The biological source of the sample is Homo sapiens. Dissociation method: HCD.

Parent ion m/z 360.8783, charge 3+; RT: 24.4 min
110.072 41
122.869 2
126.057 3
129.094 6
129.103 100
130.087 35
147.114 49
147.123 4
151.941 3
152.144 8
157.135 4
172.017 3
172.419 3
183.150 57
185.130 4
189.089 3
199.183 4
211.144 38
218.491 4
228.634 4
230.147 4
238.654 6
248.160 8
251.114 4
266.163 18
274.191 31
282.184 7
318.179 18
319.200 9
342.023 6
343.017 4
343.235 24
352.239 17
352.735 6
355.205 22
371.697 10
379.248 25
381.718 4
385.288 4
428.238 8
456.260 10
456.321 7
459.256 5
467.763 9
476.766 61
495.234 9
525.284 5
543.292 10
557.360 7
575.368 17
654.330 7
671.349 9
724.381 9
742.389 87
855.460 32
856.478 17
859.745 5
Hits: {"KPLAQSHATK": 0.99}
Molecular formula: C47H81N15O14 | Error: +4.0 ppm | Bonds covered: 9 of 9 | Species: Homo sapiens | Measured neutral mass: 1079.613 Da | Order not fixed by the main ion series: none
Identified fragments: 110.072 -> H immonium, 129.103 -> y1-18, 130.087 -> y1-17, 147.114 -> y1, 157.135 -> int. LA-28, 183.150 -> int. PL-28, 185.130 -> int. LA, 211.144 -> int. PL, 228.634 -> y4^2+, 230.147 -> y2-18, 248.160 -> y2, 282.184 -> int. PLA, 318.179 -> y9^3+, 319.200 -> y3, 355.205 -> parent-17^3+, 371.697 -> y7^2+, 381.718 -> b7^2+, 428.238 -> y8^2+, 456.260 -> y4, 467.763 -> b9^2+, 476.766 -> y9^2+, 525.284 -> y5-18, 543.292 -> y5, 654.330 -> y6-17, 671.349 -> y6, 724.381 -> y7-18, 742.389 -> y7, 855.460 -> y8